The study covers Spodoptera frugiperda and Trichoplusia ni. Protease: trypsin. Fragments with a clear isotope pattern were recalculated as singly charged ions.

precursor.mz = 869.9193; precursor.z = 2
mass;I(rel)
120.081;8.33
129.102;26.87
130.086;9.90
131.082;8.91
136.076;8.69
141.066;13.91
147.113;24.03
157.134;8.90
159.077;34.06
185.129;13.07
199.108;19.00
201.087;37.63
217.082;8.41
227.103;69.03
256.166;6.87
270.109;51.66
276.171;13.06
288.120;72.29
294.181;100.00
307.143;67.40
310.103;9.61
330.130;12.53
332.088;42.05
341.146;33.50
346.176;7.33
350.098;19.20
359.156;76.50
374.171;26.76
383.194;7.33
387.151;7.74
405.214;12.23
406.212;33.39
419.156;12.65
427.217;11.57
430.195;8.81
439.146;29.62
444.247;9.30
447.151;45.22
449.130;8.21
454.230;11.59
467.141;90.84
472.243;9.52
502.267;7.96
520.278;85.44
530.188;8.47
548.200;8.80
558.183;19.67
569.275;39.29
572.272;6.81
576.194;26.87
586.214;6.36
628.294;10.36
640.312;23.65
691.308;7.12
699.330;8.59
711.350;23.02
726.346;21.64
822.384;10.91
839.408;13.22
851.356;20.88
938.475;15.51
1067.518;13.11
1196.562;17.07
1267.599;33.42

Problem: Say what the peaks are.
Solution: 147.113 -> y1 +K, 307.143 -> y2 +C(cam), 406.212 -> y3 +V, 569.275 -> y4 +Y, 640.312 -> y5 +A, 711.350 -> y6 +A, 839.408 -> y7 +Q, 938.475 -> y8 +V, 1067.518 -> y9 +E, 1196.562 -> y10 +E, 1267.599 -> y11 +A, 159.077 -> b2 +AS, 288.120 -> b3 +E, 359.156 -> b4 +A, 472.243 -> b5 +I, 129.102 -> y1-H2O, 130.086 -> y1-NH3, 822.384 -> y7-NH3, 141.066 -> b2-H2O, 270.109 -> b3-H2O, 341.146 -> b4-H2O, 454.230 -> b5-H2O, 131.082 -> a2, 444.247 -> a5, 157.134 -> int AI-CO, 185.129 -> int AI, 201.087 -> int EA, 217.082 -> int SE, 256.166 -> int AIA, 330.130 -> int AEE, 405.214 -> int AAYV, 136.076 -> Imm-Y

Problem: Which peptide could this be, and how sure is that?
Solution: ASEAIAEEVQAAYVC(cam)K - firm

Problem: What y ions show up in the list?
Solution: y1, y2, y3, y4, y5, y6, y7, y8, y9, y10 and y11.